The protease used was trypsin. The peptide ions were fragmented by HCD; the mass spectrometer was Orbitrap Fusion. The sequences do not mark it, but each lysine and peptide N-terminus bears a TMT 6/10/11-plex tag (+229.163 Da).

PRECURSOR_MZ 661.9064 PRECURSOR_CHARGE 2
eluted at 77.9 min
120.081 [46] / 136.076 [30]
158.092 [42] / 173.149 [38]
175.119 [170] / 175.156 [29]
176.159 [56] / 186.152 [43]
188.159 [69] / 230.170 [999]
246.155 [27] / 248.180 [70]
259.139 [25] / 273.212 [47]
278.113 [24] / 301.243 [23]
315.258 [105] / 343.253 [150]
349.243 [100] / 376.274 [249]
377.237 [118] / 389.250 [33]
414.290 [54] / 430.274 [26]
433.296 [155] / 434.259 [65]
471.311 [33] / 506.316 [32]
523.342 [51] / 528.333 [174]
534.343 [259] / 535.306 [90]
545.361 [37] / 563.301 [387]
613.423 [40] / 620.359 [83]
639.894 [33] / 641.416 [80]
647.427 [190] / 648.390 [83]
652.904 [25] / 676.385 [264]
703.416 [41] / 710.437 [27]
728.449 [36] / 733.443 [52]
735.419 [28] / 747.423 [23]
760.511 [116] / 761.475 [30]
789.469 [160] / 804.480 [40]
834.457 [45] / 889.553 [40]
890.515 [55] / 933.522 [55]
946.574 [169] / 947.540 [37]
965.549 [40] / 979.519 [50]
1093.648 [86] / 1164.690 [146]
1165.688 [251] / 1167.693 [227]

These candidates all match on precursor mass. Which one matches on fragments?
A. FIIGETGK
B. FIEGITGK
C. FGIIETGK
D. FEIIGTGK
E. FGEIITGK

FGEIITGK, choice E.

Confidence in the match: 0.99
Ions assigned:
immonium F 120.081
whole tag 230.170
a1 349.243
y1 376.274
b1 377.237
y2 433.296
b2 434.259
y3 534.343
a3 535.306
b3 563.301
y4 647.427
a4 648.390
parent-H2O²⁺ 652.904
b4 676.385
y5 760.511
a5 761.475
b5 789.469
y6 889.553
b6 890.515
y7 946.574
b7 947.540
Likely also present: LYNIAEITR, 2+, precursor 661.39. Ions: y1 175.119, y3 389.250, b2 506.316, b3 620.359, b4 733.443, b5 804.480, b6 933.522, y8 979.519